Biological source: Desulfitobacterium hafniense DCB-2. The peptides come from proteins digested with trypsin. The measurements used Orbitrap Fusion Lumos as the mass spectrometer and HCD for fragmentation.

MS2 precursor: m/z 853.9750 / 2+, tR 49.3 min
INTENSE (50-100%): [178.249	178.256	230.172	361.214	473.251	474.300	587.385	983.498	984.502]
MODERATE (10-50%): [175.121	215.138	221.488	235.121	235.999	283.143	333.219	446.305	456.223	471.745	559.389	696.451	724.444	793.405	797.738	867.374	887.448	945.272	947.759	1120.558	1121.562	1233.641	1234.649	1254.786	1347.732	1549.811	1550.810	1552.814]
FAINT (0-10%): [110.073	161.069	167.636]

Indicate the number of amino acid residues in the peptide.
Peptide length = 13 residues.

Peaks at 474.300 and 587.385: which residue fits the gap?
Spacing 113.085 -> leucine or isoleucine (L/I), residue mass 113.084.

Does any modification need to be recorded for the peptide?
Yes. Mods: a TMT 6/10/11-plex tag on the N-terminus.

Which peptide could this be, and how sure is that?
[TMT6plex]-MIIHPGQVEPSNR (confidence 99%)

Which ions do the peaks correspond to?
175.121 (y1 +R), 473.251 (y4 +PSN), 983.498 (y9), 1120.558 (y10 +H), 1233.641 (y11 +I), 361.214 (b1 +[TMT6plex]-M), 474.300 (b2 +I), 587.385 (b3 +I), 724.444 (b4 +H), 456.223 (y4-17), 333.219 (a1), 446.305 (a2), 559.389 (a3), 696.451 (a4), 235.121 (HP internal), 283.143 (PGQ internal), 110.073 (imm. H), 230.172 (tag ion), 984.502 (y9 iso1), 1121.562 (y10 iso1), 1234.649 (y11 iso1)